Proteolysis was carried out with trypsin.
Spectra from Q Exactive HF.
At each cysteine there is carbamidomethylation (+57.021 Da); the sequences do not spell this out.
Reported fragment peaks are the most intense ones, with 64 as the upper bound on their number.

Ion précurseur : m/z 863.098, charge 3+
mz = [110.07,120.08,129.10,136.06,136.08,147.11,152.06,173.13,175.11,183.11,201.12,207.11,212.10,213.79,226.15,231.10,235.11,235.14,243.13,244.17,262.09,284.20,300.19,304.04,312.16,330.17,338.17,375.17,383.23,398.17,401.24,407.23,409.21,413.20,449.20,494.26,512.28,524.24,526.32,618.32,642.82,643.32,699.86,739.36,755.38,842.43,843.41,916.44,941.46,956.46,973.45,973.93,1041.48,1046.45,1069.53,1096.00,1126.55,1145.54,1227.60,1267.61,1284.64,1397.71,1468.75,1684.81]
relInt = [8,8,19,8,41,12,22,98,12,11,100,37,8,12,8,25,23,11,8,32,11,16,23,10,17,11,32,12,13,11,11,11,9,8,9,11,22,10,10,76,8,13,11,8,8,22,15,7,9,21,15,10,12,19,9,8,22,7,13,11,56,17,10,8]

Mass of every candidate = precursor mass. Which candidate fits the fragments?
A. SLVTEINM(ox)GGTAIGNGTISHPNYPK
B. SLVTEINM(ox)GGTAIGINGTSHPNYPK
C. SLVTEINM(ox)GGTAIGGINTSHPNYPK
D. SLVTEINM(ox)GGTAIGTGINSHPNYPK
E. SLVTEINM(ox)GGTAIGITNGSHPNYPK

Candidate D, SLVTEINM(ox)GGTAIGTGINSHPNYPK.

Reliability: 99%
Ions assigned: 110.07 imm. H, 129.10 y1-H2O, 136.08 imm. Y, 147.11 y1, 173.13 a2, 183.11 b2-H2O, 201.12 b2, 212.10 int PN, 226.15 y2-H2O, 231.10 int TE, 243.13 int EI, 244.17 y2, 262.09 int NM(ox), 300.19 b3, 312.16 int VTE-H2O, 330.17 int VTE, 375.17 int INM(ox), 383.23 b4-H2O, 401.24 b4, 407.23 y3, 413.20 y7-NH3²⁺, 512.28 b5-H2O, 618.32 y5, 642.82 y12²⁺, 755.38 y6, 842.43 y7, 956.46 y8, 1069.53 y9, 1126.55 y10, 1227.60 y11, 1267.61 y12-NH3, 1284.64 y12, 1397.71 y13, 1468.75 y14